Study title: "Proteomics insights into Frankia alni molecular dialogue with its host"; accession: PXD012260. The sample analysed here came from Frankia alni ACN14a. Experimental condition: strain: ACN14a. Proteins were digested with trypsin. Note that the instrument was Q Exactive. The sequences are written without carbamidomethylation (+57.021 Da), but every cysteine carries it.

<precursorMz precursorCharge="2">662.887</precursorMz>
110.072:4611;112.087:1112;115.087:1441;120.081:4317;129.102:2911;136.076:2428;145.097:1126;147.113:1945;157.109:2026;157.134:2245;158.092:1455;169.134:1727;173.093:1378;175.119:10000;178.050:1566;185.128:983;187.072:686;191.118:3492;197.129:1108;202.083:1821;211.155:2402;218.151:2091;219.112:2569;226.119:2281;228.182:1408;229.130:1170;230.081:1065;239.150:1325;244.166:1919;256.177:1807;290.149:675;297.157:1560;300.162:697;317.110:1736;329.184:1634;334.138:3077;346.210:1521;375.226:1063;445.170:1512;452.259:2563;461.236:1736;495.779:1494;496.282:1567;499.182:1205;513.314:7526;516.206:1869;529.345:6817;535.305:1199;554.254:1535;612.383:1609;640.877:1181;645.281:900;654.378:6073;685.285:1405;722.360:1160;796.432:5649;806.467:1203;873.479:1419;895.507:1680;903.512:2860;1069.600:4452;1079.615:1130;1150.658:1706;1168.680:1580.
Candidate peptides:
1. RVPVTQDVLAAR (almost certain, 99%)
Modified residues: none
Cleavages seen: 7 of 11
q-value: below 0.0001
Source protein: Acyl-CoA synthetase, long-chain fatty acid:CoA ligase (FRAAL3553, Q0RJW4)
Taxon: Frankia alni
Measured neutral mass: 1323.759 Da
Peak annotations: y1 at 175.12, y5 at 529.35, y8 at 873.48, y10 at 1069.60, y10^2 at 535.31, y11 at 1168.68, b2 at 256.18, b7 at 796.43, b8 at 895.51, b10 at 1079.62, b11 at 1150.66, y1-H2O at 157.11, y1-NH3 at 158.09, y2-NH3 at 229.13, b2-NH3 at 239.15, b9-NH3^2 at 496.28, a2 at 228.18, prec-NH3^2 at 654.38, int(VTQ) at 329.18, immonium R-NH3 at 112.09